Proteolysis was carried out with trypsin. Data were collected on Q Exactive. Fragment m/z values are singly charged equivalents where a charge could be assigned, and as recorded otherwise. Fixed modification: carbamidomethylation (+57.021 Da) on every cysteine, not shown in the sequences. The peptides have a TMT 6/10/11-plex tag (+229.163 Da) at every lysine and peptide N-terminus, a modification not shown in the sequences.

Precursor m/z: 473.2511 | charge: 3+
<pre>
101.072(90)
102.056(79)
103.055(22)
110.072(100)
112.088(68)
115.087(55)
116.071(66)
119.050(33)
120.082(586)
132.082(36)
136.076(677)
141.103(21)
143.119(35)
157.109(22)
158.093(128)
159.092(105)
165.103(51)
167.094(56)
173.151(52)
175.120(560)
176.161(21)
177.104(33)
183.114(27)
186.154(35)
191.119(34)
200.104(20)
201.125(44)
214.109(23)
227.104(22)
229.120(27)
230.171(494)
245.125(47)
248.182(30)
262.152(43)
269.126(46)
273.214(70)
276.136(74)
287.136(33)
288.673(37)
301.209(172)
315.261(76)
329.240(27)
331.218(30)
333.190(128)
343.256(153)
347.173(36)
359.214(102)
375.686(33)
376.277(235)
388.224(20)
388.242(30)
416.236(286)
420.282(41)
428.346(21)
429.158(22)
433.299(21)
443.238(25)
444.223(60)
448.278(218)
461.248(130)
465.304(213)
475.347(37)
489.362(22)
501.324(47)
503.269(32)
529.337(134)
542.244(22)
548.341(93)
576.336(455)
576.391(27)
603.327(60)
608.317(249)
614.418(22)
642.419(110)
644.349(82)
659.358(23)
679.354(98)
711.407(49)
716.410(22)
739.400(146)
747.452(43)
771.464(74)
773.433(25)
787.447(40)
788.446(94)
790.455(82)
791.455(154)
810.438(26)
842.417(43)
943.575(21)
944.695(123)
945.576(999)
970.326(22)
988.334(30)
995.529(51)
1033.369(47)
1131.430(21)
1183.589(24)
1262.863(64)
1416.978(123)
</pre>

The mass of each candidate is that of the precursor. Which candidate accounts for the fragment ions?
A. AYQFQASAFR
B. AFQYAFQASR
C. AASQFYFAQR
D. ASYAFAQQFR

B

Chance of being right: 0.99
Peaks accounted for: imm. Q (101.07); imm. R-NH3 (112.09); imm. F (120.08); imm. Y (136.08); y1-H2O (157.11); y1-NH3 (158.09); y1 (175.12); internal QA (200.10); tag ion (230.17); y2-NH3 (245.13); y2 (262.15); internal QAS-H2O (269.13); a1 (273.21); internal FQ (276.14); internal QAS (287.14); b1 (301.21); y3 (333.19); internal AFQ (347.17); a2 (420.28); y4-H2O (443.24); y4-NH3 (444.22); b2 (448.28); y4 (461.25); a3 (548.34); b3 (576.34); y5 (608.32); y6 (679.35); a4 (711.41); b4 (739.40); b5 (810.44); y7 (842.42)